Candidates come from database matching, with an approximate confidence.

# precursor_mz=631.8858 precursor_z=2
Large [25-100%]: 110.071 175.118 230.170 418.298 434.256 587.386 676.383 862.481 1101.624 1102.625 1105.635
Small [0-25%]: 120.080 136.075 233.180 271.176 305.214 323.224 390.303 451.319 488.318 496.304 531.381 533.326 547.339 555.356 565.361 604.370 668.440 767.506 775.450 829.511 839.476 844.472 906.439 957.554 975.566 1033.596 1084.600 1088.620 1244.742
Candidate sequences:
* (+304.21)-ELEVSILR (99%)
Modifications: a TMTpro tag on the N-terminus | Elemental formula: C50[13C]7H100N12[15N]2O17 | Theoretical neutral mass: 1261.7566 Da | Explained intensity: 38% | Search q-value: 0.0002
Fragment matches: y1 at 175.12, y4 at 488.32, y5 at 587.39, y7 at 829.51, b1 at 434.26, b2 at 547.34, b3 at 676.38, b4 at 775.45, b5 at 862.48, b6 at 975.57, y2-NH3 at 271.18, b5-H2O at 844.47, b6-H2O at 957.55, tag ion at 305.21

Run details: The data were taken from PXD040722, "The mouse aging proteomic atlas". The origin of the sample is Mus musculus. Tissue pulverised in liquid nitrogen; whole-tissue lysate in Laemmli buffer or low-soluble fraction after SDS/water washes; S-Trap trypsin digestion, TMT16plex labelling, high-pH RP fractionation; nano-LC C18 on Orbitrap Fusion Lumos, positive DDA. Sample conditions: strain: C57BL/6J; genotype: wild type; mixed in run: ages 6, 15, 24 and 30 months. Protease used: trypsin. What were the spectra measured on? Orbitrap Fusion Lumos.